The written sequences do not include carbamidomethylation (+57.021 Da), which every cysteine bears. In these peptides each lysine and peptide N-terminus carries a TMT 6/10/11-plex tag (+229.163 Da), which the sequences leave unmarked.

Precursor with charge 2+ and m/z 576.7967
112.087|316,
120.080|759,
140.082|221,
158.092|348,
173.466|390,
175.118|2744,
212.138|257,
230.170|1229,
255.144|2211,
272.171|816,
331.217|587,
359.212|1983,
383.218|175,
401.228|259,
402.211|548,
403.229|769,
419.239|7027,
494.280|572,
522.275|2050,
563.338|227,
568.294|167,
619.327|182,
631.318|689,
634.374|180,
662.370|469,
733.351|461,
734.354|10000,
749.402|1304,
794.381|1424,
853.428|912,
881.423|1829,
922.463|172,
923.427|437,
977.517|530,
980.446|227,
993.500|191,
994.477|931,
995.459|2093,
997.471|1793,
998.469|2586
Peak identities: b4 = 734.35, y3 = 419.24, y1 = 175.12, y2-NH3 = 255.14, b2 = 522.28, b1 = 359.21, b5 = 881.42, y6 = 794.38, intact tag = 230.17, a5 = 853.43, y2 = 272.17, imm(F) = 120.08, y5 = 631.32, a1 = 331.22, a2 = 494.28, y3-NH3 = 402.21, y1-NH3 = 158.09, imm(R-NH3) = 112.09, y3-H2O = 401.23, b3 = 619.33
Top candidate: EYPDFPR
Confidence in the match: near certain, 99%
Modifications: only the fixed ones; Mass error: -2.2 ppm; Share of listed intensity explained: 73%; Protein match: V-type proton ATPase catalytic subunit A (CTHT_0027860, G0S792); Species: Chaetomium thermophilum; Neutral mass: 1151.579 Da; Residues the ladder does not order: none
Probable second peptide in the scan: GLYADIDR, charge 2, m/z 576.32; its peaks: y3 = 403.23, b3 = 563.34, b4 = 634.37, b5 = 749.40, b7 = 977.52

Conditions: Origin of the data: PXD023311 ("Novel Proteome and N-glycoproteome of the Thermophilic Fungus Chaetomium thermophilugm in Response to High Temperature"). The origin of the sample is Thermochaetoides thermophila. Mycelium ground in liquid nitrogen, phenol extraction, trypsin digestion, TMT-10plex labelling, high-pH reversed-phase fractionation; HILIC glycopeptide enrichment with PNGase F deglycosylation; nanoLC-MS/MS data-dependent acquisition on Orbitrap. Experimental condition: strain: CGMCC 3.17990; material: mycelium; medium: CCM medium; time: 3 days growth; temperature: 30, 50 and 55 °C mixed in one TMT set; fraction: 10. Peptides were produced with trypsin as the protease. Note that the data were acquired on Q Exactive Plus with HCD fragmentation.